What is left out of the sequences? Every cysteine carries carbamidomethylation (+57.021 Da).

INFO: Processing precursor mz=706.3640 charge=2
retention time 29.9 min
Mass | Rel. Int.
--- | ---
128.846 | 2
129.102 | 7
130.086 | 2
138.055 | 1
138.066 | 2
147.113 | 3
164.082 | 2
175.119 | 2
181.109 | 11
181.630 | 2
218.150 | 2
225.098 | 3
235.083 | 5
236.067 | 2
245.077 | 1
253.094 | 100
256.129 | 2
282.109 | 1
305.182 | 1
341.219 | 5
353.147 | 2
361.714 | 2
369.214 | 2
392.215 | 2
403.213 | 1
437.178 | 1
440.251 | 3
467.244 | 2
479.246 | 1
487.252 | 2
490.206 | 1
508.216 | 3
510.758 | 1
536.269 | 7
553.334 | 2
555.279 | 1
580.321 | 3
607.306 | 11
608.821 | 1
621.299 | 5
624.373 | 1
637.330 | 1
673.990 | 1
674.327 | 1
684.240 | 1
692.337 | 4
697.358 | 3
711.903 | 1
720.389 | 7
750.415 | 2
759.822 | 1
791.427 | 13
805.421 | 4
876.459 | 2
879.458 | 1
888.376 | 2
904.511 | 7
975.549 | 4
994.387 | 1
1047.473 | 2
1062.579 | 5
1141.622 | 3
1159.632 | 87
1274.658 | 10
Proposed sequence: HDPSAIAIAGSSSAK
Est. probability: 99%
PTMs: none
Monoisotopic mass: 1410.7103 Da
Explained intensity: 85%
Bonds covered: 14 of 14
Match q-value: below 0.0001
Peaks accounted for: y1 147.113 | y2 218.150 | y3 305.182 | y4 392.215 | y5 479.246 | y6 536.269 | y7 607.306 | y8 720.389 | y9 791.427 | y10 904.511 | y11 975.549 | y12 1062.579 | y13 1159.632 | y13++ 580.321 | y14 1274.658 | b2 253.094 | b4 437.178 | b5 508.216 | b6 621.299 | b7 692.337 | b8 805.421 | b8++ 403.213 | b9 876.459 | b10++ 467.244 | b11++ 510.758 | y1-H2O 129.102 | y1-NH3 130.086 | y13-H2O 1141.622 | b2-H2O 235.083 | b5-H2O 490.206 | b7-H2O 674.327 | a2 225.098 | prec-H2O++ 697.358 | internal PSA 256.129 | internal PSAI 369.214 | internal PSAIA 440.251 | internal PSAIAI 553.334

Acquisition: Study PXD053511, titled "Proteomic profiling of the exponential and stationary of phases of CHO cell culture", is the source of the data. The origin of the sample is Cricetulus griseus. Cells treated briefly with cycloheximide, pelleted, RIPA lysis with sonication, semi-automated SP3 tryptic digestion; nano-LC C18 (50 cm PepMap) 140 min gradient, Orbitrap Eclipse positive-mode DDA with HCD, Orbitrap MS2. Conditions of this sample: strain: CHO-K1GS (non-antibody producing); material: cell pellet; medium: CD FortiCHO with 4 mM L-glutamine; treatment: cycloheximide before harvest; dose: 100 µg/ml for 5 min; time: 96 h (exponential phase). Digestion was done with trypsin. Note that the data were acquired on Orbitrap Eclipse with HCD fragmentation.